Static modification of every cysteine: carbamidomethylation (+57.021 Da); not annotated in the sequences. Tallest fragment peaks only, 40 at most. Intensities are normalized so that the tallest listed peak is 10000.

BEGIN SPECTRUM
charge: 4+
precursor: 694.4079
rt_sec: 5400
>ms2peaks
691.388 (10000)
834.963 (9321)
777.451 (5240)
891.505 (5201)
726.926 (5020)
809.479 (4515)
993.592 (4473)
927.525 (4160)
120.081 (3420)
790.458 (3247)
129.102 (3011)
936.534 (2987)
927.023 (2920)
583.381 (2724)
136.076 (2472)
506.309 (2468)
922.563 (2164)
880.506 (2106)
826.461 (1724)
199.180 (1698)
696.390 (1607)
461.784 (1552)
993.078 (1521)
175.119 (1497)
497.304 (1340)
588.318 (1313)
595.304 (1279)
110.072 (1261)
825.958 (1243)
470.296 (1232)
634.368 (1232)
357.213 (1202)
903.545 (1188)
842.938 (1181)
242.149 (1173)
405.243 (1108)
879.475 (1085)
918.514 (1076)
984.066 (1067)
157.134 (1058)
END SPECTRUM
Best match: LLKDLPELALDTPRAPQLVGQFIAR
ID confidence: 0.99
Modifications: none
Formula: C127H212N34O35
Monoisotopic mass: 2773.5854 Da
Bonds covered: 14 of 24
From protein: Programmed cell death protein 4 (PDCD4, Q53EL6)
Precursor neutral mass: 2773.602 Da
Residues whose order the peaks leave open: L1-D4, P6-E7, P13-Q17, F22-A24
Interpreted peaks:
120.081 → imm F
175.119 → y1+
199.180 → a2+
242.149 → int. QL
357.213 → int. LKD
405.243 → b7++
461.784 → b8++
470.296 → b4+
497.304 → b9++
506.309 → y4+
583.381 → b5+
634.368 → y5+
691.388 → y6+
726.926 → y13++
777.451 → y14++
790.458 → y7+
809.479 → b7+
825.958 → y15-H2O++
826.461 → y15-H2O++ isotope
834.963 → y15++
891.505 → y16++
903.545 → y8+
918.514 → y17-NH3++
922.563 → b8+
927.023 → y17++
927.525 → b17-H2O++
936.534 → b17++
984.066 → b18-H2O++
993.078 → b18++
993.592 → b9+

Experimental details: Species: Homo sapiens. Conditions of this sample: extract: whole proteome; method: triplex SILAC (light/medium/heavy), basic reversed-phase fractionation, Q Exactive; silac mix: light DMSO, medium lenalidomide 1 uM, heavy lenalidomide 10 uM; fraction: 07. The sample was digested using trypsin. The spectra were recorded with HCD fragmentation.